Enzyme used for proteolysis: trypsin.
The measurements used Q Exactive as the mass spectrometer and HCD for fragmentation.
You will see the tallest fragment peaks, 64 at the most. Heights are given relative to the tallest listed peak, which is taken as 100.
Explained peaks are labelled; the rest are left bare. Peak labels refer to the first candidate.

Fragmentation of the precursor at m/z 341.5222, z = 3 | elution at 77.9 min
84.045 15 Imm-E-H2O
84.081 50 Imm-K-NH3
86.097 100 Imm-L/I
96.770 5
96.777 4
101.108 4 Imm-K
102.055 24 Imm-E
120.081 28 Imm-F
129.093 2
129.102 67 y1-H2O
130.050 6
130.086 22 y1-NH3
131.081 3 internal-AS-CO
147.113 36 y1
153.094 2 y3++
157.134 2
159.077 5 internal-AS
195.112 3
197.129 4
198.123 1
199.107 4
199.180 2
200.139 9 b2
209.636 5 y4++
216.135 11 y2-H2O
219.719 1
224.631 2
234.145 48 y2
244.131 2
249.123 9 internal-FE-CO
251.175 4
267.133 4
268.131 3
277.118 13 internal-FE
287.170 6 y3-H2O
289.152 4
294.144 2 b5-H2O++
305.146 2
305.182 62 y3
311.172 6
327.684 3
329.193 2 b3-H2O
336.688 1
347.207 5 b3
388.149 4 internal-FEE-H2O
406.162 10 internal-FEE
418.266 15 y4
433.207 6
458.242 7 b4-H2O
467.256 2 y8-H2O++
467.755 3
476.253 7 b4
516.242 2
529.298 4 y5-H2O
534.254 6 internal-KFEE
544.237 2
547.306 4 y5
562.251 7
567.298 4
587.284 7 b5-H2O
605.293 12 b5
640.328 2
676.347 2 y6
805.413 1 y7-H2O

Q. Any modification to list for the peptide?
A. Nope.

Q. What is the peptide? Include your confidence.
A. AKFEELASK (99%)

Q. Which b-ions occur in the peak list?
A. b2, b3, b4 and b5.

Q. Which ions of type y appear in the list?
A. y1, y2, y3, y4, y5 and y6.